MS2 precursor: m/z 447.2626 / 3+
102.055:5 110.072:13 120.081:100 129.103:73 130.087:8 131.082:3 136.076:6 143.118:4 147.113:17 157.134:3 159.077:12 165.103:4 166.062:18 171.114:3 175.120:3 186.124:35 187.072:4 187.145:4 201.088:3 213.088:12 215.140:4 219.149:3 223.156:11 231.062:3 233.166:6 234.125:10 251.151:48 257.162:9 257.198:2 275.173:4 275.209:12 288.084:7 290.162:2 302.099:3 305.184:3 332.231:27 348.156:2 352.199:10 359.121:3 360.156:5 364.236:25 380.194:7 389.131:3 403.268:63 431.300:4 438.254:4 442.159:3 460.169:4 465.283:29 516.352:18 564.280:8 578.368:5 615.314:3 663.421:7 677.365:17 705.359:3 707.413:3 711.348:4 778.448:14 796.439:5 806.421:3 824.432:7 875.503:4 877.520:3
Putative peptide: IHLTPDFIAGKK [very strong]
Calculated monoisotopic mass: 1338.7660 Da
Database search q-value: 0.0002
Measured neutral mass: 1338.766 Da
Stretches of unproven order: I1-H2
What each peak is: 110.07 H immonium; 120.08 F immonium; 129.10 y1-H2O+; 130.09 y1-NH3+; 147.11 y1+; 186.12 GK internal; 187.15 LT-CO internal; 213.09 PD internal; 215.14 LT internal; 223.16 a2+; 251.15 b2+; 257.16 AGK internal; 257.20 y2-H2O+; 275.21 y2+; 332.23 y3+; 352.20 HLT internal; 360.16 PDF internal; 364.24 b3+; 403.27 y4+; 438.25 y8++; 465.28 b4+; 516.35 y5+; 663.42 y6+; 677.37 b6+; 778.45 y7+; 796.44 a7+; 806.42 b7-H2O+; 824.43 b7+; 875.50 y8+

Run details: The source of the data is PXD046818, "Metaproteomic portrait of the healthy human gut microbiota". Conditions of this sample: organism: human gut metagenome; material: feces; clinical group: healthy. The digest was prepared with trypsin. Which instrument and fragmentation? orbitrap and HCD.